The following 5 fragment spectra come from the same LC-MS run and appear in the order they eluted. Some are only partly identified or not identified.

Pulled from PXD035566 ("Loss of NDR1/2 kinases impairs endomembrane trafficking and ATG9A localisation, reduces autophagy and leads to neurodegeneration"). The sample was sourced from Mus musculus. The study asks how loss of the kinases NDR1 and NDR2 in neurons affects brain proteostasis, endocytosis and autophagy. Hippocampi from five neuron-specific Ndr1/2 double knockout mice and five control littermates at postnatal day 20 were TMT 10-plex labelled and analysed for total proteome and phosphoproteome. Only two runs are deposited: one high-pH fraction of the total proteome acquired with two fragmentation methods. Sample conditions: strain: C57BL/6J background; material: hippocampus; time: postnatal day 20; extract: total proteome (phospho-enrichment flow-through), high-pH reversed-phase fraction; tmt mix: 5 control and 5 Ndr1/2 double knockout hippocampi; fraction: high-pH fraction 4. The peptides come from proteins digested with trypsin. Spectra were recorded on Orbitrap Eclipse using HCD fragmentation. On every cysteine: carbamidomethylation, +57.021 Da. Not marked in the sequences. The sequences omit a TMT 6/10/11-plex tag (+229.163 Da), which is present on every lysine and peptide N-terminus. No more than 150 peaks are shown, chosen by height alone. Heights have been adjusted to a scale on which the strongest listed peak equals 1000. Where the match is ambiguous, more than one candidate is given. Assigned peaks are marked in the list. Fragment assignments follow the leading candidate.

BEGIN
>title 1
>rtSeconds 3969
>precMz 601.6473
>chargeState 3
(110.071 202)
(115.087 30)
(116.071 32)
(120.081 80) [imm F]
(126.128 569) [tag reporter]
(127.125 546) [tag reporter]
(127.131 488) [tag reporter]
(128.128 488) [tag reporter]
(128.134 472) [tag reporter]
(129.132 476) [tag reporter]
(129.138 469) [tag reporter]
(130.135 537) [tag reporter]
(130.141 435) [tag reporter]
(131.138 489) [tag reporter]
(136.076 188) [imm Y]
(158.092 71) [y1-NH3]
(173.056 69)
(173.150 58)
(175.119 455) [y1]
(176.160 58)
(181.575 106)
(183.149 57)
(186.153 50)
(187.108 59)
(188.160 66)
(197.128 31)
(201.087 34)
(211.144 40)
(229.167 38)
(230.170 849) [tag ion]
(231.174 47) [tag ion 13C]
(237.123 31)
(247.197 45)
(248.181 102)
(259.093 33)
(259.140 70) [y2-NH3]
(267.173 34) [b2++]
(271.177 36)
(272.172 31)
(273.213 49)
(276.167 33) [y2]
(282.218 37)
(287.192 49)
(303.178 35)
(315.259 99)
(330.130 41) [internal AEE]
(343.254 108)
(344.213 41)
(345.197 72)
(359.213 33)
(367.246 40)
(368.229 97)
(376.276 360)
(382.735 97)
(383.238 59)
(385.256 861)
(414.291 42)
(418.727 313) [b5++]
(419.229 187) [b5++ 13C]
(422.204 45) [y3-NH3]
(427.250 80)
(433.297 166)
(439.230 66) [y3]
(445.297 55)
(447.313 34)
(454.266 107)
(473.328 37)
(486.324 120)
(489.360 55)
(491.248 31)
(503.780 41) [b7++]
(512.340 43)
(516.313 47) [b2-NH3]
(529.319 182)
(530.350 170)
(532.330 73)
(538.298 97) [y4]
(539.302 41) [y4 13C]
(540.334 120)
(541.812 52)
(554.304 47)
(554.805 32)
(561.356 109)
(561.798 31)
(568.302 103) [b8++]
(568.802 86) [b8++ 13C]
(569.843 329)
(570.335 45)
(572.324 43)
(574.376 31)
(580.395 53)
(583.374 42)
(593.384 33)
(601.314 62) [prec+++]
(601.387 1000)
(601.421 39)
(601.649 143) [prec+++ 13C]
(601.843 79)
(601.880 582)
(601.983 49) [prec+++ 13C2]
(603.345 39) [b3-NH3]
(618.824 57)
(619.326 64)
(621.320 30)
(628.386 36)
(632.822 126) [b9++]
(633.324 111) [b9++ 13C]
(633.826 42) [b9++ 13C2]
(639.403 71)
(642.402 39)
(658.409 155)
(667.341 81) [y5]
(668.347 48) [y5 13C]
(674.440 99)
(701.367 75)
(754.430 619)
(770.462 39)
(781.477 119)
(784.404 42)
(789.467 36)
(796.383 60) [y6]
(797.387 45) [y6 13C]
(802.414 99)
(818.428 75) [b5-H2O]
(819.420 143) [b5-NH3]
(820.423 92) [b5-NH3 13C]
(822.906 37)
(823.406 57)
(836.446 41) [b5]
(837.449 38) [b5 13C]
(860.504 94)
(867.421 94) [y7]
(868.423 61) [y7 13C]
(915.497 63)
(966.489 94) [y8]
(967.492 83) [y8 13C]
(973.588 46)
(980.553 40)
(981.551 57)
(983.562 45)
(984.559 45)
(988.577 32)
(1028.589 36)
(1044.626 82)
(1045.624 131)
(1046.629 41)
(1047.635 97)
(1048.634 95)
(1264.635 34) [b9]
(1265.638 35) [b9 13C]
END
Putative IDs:
* FRSTDVAEEVYTR as its M+1 isotope, probability 99%
Calculated mass: 1800.9209 Da
Matched intensity: 49%
Bond coverage: 9 of 12
Measured neutral mass: 1801.920 Da (M+1 peak)

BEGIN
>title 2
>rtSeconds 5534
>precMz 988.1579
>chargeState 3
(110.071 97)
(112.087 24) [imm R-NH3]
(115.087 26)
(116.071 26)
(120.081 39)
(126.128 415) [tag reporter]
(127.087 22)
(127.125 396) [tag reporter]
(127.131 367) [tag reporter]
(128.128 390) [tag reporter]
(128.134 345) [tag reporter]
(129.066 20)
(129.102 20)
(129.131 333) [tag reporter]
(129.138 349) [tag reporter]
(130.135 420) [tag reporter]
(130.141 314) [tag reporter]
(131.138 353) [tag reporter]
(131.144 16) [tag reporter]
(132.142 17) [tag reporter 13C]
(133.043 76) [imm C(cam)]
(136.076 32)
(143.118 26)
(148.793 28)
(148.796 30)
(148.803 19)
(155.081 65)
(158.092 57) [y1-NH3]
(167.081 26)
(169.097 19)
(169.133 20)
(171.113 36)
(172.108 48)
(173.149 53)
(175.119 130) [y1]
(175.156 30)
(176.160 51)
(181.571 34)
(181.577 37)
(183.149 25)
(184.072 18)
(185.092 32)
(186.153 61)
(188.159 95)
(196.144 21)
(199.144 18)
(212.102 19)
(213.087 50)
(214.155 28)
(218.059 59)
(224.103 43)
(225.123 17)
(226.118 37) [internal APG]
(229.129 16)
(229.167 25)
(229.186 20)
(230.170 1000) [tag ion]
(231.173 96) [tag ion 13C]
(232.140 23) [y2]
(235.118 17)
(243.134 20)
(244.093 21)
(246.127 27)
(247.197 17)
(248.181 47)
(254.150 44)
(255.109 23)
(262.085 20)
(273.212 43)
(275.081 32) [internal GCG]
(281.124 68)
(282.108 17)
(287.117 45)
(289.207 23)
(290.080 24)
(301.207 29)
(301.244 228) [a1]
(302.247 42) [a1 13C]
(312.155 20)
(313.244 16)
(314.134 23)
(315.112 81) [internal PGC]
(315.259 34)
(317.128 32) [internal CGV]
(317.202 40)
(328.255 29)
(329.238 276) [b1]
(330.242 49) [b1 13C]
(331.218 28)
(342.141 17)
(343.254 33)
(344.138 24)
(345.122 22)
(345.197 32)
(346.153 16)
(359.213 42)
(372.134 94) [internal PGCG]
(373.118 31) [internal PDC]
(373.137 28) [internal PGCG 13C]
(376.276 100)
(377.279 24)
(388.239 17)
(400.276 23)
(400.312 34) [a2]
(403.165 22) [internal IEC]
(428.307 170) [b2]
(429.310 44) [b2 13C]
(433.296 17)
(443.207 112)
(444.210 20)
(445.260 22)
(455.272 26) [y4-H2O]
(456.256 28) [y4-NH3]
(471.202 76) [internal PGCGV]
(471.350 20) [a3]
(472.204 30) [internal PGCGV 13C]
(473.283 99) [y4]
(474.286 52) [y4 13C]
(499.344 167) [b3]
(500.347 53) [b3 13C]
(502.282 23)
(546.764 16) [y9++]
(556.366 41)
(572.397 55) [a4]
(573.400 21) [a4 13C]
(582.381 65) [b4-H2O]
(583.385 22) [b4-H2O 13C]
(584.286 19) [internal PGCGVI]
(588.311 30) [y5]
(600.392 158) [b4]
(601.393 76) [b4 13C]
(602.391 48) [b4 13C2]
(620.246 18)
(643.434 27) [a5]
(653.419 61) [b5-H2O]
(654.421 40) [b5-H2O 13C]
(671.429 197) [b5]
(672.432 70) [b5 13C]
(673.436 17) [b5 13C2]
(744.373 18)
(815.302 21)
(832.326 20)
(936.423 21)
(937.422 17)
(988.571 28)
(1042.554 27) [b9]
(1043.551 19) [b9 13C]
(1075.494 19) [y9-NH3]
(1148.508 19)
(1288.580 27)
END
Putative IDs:
* VVATAPGCGVIECIPDCTSRDQLGR as its M+2 isotope, probability 90%
Calculated mass: 2959.4517 Da
Matched intensity: 74%
Bond coverage: 11 of 24
Measured neutral mass: 2961.452 Da (M+2 peak)

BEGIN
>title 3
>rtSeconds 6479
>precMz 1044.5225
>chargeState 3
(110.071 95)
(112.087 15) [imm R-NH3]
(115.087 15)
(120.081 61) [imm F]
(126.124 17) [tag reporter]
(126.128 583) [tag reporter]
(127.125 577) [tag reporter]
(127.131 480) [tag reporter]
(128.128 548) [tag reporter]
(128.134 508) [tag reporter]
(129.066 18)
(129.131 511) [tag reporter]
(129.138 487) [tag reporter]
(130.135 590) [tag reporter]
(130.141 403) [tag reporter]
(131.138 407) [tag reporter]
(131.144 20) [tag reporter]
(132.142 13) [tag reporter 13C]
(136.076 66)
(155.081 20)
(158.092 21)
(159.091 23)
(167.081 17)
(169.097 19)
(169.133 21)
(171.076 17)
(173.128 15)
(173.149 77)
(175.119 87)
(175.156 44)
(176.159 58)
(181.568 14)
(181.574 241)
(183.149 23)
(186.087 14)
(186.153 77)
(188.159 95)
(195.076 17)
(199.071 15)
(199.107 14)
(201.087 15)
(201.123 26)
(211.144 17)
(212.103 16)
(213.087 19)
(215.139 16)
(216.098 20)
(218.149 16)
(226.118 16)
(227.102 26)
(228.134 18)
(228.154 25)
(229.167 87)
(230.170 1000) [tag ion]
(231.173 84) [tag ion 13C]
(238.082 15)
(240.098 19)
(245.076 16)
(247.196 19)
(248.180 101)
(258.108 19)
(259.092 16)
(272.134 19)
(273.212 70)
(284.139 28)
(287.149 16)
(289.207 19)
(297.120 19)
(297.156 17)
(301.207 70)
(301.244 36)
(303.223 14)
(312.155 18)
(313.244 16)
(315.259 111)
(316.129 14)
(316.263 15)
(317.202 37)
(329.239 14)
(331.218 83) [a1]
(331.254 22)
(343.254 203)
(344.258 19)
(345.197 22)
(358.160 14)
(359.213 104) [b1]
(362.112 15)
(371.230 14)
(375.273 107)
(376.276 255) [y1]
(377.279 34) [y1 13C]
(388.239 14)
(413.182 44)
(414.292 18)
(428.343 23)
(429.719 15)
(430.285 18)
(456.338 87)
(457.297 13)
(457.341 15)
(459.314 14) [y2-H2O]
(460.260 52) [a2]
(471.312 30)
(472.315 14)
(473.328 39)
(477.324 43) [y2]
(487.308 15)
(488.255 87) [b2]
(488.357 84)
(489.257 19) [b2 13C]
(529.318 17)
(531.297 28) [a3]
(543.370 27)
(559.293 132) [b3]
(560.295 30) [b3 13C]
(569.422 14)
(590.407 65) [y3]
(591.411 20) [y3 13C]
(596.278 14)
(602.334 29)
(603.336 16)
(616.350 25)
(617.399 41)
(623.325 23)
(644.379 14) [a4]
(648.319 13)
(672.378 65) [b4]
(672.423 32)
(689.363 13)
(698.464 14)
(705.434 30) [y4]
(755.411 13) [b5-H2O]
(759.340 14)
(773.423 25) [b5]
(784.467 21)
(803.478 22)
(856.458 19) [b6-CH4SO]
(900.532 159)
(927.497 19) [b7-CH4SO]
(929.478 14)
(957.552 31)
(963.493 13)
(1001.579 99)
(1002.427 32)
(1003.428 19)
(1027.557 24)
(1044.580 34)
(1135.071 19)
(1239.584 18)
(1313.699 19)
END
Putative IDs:
* EEALTM[Oxidation]AFRGEQSTGENSLEDLTK as its M+1 isotope, probability 75%
* EEALTM[Oxidation]AFRGEQSTGEN[Deamidated]SLEDLTK, probability 10%
* EEALTM[Oxidation]AFRGEQ[Deamidated]STGENSLEDLTK, probability 5%
Either deamidation, or the instrument picked a heavier isotope.
Measured neutral mass: 3130.546 Da (M+1 peak)

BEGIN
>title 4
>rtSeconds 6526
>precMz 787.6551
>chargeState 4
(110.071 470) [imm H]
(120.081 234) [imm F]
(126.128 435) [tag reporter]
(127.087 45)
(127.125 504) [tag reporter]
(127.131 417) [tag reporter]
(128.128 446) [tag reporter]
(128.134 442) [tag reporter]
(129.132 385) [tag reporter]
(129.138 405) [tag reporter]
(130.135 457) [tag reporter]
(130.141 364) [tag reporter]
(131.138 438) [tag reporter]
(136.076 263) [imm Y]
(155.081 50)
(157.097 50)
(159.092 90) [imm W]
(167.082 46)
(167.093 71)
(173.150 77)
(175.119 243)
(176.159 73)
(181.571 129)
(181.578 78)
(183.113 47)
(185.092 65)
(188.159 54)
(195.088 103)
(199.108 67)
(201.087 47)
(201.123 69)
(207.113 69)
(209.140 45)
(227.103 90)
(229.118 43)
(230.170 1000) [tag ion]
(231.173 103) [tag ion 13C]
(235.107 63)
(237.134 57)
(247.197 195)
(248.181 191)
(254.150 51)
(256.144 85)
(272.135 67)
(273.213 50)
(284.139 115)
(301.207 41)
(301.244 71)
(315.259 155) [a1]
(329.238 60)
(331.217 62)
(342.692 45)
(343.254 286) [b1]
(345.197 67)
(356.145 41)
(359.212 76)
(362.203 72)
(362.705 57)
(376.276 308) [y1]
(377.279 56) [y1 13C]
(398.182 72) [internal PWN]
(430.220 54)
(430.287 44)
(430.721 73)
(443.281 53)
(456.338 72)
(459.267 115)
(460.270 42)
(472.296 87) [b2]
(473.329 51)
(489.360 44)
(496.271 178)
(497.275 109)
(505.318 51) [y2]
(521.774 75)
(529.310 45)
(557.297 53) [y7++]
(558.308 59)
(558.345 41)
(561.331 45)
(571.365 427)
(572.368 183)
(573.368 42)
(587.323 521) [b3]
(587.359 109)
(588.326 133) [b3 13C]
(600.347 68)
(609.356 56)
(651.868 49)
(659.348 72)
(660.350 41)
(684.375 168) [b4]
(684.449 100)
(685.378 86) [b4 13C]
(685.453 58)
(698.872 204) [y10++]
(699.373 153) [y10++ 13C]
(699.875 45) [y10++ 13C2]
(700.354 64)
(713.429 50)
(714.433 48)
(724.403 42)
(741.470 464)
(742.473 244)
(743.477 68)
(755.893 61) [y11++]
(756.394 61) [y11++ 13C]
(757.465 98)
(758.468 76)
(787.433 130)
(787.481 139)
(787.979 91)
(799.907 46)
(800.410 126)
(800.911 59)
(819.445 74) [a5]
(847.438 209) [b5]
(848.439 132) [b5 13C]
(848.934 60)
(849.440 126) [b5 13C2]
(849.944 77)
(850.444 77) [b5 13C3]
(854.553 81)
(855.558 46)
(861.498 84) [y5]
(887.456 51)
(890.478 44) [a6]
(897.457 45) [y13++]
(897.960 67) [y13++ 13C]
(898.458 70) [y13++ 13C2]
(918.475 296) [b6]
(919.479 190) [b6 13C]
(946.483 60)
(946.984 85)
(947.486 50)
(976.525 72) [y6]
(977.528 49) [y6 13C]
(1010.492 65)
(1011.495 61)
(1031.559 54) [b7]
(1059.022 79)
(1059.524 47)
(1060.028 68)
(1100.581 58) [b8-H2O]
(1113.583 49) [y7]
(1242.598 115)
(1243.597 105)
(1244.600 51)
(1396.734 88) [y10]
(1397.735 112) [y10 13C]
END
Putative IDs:
* IEDPYAISFSPWNPSVHDEAREK as its M+2 isotope, probability 99%
Calculated mass: 3144.5922 Da
Matched intensity: 57%
Bond coverage: 15 of 22
Measured neutral mass: 3146.591 Da (M+2 peak)

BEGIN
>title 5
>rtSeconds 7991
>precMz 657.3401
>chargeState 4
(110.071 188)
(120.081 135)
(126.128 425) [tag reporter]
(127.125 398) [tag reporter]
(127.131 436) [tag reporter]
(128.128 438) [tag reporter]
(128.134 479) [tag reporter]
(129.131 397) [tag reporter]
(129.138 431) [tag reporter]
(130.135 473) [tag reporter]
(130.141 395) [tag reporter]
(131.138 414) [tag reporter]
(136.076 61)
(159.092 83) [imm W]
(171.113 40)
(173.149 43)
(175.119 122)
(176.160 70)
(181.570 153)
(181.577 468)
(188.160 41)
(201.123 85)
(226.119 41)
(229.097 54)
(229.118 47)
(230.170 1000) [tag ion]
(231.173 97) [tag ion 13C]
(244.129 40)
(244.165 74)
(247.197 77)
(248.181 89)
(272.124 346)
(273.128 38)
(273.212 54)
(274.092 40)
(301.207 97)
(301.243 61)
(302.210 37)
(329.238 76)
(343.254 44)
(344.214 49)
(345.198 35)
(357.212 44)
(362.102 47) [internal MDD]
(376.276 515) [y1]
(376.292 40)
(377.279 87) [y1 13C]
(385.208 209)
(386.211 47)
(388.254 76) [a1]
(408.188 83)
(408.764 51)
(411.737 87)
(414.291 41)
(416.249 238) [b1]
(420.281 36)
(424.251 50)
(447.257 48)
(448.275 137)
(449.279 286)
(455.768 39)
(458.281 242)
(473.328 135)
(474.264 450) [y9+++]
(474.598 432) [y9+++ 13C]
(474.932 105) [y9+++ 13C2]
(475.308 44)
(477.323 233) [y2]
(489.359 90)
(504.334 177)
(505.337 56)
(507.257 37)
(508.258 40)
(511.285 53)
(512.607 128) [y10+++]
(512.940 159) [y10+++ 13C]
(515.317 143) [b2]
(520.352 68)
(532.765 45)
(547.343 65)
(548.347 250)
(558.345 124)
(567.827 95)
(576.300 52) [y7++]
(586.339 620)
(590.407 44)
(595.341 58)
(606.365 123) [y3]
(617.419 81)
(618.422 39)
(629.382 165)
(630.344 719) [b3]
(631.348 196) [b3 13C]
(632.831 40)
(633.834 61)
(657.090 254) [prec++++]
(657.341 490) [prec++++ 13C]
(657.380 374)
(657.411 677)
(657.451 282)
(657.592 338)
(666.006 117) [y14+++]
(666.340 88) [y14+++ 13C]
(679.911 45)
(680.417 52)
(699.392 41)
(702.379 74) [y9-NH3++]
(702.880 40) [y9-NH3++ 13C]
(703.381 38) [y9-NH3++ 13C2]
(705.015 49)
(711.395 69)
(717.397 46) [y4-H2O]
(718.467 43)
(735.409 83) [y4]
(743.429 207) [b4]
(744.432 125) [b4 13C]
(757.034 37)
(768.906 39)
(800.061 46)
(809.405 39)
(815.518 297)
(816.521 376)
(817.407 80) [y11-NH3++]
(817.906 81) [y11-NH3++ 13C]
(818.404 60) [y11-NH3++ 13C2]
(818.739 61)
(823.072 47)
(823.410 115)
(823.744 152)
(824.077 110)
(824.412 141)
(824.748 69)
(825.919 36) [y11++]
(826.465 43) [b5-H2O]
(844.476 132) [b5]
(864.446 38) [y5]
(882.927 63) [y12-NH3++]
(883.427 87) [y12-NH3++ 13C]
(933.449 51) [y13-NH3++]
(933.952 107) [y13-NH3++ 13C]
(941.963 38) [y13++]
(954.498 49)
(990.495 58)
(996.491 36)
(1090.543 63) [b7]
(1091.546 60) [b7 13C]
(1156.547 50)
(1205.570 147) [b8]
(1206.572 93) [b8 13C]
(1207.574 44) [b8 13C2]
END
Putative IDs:
* WVDLTMDDIRRMEEETK as its M+1 isotope, probability 99%
Calculated mass: 2624.3344 Da
Matched intensity: 54%
Bond coverage: 14 of 16
Measured neutral mass: 2625.331 Da (M+1 peak)